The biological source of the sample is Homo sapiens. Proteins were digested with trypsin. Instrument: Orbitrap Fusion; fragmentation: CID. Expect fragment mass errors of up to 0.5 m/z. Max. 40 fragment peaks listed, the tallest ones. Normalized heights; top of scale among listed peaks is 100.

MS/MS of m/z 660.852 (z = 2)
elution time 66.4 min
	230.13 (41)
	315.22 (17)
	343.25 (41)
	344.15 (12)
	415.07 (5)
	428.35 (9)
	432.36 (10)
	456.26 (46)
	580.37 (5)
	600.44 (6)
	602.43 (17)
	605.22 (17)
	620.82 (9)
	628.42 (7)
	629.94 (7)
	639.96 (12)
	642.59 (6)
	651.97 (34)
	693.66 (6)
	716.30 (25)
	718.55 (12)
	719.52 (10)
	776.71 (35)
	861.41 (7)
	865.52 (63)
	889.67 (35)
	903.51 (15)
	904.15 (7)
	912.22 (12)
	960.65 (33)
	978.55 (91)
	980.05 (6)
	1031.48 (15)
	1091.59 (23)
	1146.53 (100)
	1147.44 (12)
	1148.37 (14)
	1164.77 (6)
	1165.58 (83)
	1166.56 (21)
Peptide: (tmt)-LLC(mmts)GGGIAADR (secure, 99%)
Modified residues: a TMT 6/10/11-plex tag on the N-terminus and methylthio (MMTS) blocking on C3
Explained intensity: 62%
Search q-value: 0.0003
Protein: Aldehyde dehydrogenase, mitochondrial (ALDH2, P05091)
Residues: 384-394
Species: Homo sapiens
Measured neutral mass: 1319.689 Da
Order not fixed by the main ion series: G6-I7
Marked peaks:
- b10+, 1146.53
- y10+, 978.55
- y9+, 865.52
- b2+, 456.26
- b1+, 343.25
- b7+, 889.67
- p-H2O++, 651.97
- b8+, 960.65
- y8+, 716.30
- a1+, 315.22
- y6+, 602.43
- b3+, 605.22
- b9+, 1031.48
- b10+ 13C, 1147.44
- y4+, 432.36
- a2+, 428.35
- a7+, 861.41
- y4-NH3+, 415.07